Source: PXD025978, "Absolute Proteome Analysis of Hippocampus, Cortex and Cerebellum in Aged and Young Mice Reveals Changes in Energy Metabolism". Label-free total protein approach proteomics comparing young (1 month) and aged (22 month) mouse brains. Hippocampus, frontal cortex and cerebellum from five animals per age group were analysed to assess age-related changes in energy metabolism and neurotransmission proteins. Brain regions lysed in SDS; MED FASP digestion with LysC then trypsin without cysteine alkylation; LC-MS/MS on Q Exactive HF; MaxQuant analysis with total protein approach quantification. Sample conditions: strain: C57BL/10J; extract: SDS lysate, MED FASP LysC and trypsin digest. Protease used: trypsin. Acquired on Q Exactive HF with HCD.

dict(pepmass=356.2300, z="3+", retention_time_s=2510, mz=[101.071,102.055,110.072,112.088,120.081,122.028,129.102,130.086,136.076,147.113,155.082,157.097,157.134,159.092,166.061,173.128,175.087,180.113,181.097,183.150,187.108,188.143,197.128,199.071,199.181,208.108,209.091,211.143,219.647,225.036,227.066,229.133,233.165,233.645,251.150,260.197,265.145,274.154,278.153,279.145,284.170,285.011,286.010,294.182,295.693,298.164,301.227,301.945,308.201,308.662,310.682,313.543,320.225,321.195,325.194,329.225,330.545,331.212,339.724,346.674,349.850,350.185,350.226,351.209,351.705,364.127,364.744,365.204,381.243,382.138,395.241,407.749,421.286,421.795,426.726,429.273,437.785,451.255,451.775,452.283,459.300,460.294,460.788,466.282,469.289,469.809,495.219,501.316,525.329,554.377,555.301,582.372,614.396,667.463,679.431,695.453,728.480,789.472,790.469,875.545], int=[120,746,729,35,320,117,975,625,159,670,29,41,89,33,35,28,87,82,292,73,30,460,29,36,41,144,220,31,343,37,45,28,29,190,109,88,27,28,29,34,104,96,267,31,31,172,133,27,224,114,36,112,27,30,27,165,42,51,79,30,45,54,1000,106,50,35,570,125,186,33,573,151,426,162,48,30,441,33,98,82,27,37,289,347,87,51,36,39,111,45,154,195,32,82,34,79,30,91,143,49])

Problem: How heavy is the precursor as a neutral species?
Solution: Computed: 1065.668 Da. Method: (m/z − 1.00728) × 3.

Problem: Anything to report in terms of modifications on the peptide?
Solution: No, none.

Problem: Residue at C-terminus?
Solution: Lysine, K.

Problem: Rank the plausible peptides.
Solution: QPLLRAQLK [secure, 99%]

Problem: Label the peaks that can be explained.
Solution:
m/z 147.113: y1
m/z 260.197: y2
m/z 308.201: y5++
m/z 728.480: y6
m/z 364.744: y6++
m/z 421.286: y7++
m/z 469.809: y8++
m/z 313.543: y8+++
m/z 452.283: b4
m/z 679.431: b6
m/z 460.788: b8++
m/z 129.102: y1-H2O
m/z 130.086: y1-NH3
m/z 208.108: b2-H2O
m/z 209.091: b2-NH3
m/z 321.195: b3-H2O
m/z 295.693: b5-H2O++
m/z 331.212: b6-H2O++
m/z 789.472: b7-H2O
m/z 395.241: b7-H2O++
m/z 101.071: a1
m/z 350.226: precursor-H2O+++
m/z 469.289: internal LRAQ
m/z 112.088: R-NH3 immonium